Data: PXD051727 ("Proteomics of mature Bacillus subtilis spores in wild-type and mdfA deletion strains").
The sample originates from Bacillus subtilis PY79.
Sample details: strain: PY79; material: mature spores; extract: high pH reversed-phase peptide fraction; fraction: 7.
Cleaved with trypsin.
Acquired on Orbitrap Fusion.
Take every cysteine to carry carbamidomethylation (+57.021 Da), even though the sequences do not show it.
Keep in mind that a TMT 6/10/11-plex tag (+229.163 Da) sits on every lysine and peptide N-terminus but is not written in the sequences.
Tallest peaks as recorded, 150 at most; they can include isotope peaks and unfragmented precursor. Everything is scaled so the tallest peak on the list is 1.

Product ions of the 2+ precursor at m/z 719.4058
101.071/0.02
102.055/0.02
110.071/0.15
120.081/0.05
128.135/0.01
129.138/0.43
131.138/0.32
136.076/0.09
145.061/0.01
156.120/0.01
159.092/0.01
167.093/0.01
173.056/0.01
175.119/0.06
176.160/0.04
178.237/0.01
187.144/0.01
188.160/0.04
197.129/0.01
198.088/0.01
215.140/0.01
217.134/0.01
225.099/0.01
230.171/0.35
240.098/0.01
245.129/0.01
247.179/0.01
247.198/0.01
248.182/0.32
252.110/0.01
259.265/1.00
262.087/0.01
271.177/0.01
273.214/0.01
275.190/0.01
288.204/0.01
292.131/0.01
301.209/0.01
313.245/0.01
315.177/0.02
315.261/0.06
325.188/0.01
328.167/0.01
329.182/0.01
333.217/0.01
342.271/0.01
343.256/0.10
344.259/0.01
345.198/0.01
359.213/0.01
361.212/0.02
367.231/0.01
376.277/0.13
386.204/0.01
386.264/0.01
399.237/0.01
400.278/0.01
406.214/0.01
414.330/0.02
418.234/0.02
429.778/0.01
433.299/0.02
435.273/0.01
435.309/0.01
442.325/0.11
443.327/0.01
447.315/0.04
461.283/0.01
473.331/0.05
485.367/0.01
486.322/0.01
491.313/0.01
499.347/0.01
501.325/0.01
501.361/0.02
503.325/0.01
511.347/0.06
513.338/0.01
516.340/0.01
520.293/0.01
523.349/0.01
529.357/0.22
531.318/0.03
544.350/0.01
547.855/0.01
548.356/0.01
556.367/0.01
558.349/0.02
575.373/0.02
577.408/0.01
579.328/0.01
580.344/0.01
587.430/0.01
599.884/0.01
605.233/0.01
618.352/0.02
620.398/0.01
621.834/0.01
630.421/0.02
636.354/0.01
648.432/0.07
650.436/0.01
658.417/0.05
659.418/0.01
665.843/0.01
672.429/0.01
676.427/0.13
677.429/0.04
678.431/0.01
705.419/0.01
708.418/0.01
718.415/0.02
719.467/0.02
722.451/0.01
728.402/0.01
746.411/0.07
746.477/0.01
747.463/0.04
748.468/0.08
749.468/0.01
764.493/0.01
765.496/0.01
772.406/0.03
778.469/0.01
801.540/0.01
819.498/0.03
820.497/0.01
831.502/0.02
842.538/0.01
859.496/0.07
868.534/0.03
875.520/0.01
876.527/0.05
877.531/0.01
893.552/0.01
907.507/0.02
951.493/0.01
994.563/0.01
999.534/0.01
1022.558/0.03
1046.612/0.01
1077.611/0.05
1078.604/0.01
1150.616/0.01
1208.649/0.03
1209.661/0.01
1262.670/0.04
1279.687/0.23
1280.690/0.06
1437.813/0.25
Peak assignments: y1 at 175.119, y2 at 288.204, y4 at 579.328, y7 at 907.507, y9 at 1077.611, b1 at 361.212, b2 at 418.234, b3 at 531.318, b4 at 618.352, b5 at 746.411, b6 at 859.496, b7 at 1022.558, b8 at 1150.616, y2-NH3 at 271.177, y3-NH3 at 399.237, b5-H2O at 728.402, a1 at 333.217, a3 at 503.325, a5 at 718.415, a6 at 831.502, a7 at 994.563, precursor at 1437.813, imm Q at 101.071, imm Y at 136.076, cleaved tag at 230.171, tag reporter at 128.135, tag reporter at 129.138, tag reporter at 131.138
Ranking:
#1 MGLSQLYQLR | 0.90
Modifications: only the fixed ones
Precursor error: -2.9 ppm
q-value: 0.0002
Order not shown by the fragments: none